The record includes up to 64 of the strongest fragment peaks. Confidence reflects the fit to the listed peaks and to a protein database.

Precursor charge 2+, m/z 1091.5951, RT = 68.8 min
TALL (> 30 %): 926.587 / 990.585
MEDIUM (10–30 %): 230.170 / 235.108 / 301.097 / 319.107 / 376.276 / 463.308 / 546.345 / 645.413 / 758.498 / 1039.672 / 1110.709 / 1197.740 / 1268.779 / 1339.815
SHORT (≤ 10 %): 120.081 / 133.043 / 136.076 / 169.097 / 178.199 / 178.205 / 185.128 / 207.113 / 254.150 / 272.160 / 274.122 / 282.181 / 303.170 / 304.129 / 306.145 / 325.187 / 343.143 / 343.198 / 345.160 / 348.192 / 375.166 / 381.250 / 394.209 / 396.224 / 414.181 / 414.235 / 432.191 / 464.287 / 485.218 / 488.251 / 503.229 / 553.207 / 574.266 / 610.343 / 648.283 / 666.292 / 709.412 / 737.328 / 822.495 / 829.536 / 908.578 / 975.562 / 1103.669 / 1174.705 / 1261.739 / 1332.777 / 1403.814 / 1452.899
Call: YAIC(cam)SALAASALPALVM(ox)SK(tmt) (near certain, 99%)
Modified residues: carbamidomethylation on C4, oxidation on M17 and a TMT 6/10/11-plex tag on K19 | Molecular formula: C94[13C]4H165N22[15N]O28S2 | Calculated monoisotopic mass: 2181.1740 Da | Cleavages seen: 14 of 18 | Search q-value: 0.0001 | Species: Mus musculus
Annotation: 926.59 y7-64 | 990.59 y7 | 546.35 y3-64 | 1039.67 y8-64 | 1197.74 y10-64 | 376.28 y1 | 230.17 whole tag | 645.41 y4-64 | 463.31 y2 | 1268.78 y11-64 | 319.11 C(cam)SA internal | 235.11 b2 | 301.10 C(cam)SA-18 internal | 1339.82 y12-64 | 758.50 y5-64 | 1110.71 y9-64 | 610.34 y3 | 136.08 imm Y | 282.18 ALP internal | 709.41 y4 | 207.11 a2 | 432.19 AIC(cam)S internal | 666.29 b6 | 343.20 SALA internal | 1332.78 y11 | 1103.67 y8 | 348.19 b3 | 1452.90 y13-64 | 1261.74 y10 | 345.16 AIC(cam) internal | 133.04 imm C(cam) | 829.54 y6-64 | 272.16 SAL internal | 1174.71 y9 | 381.25 PALV internal | 1403.81 y12 | 254.15 SAL-18 internal | 648.28 b6-18 | 822.50 y5

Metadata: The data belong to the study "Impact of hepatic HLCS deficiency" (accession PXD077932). Biological source: Mus musculus. The sample: run type: fraction series; material: liver; genotype: Hlcs floxed; time: 24 h fasted; tmt mix: eGFP-injected control and iCre-injected Hlcs liver knockout; fraction: 11. Proteins were cut into peptides with trypsin. Measured on Orbitrap Fusion Lumos (HCD).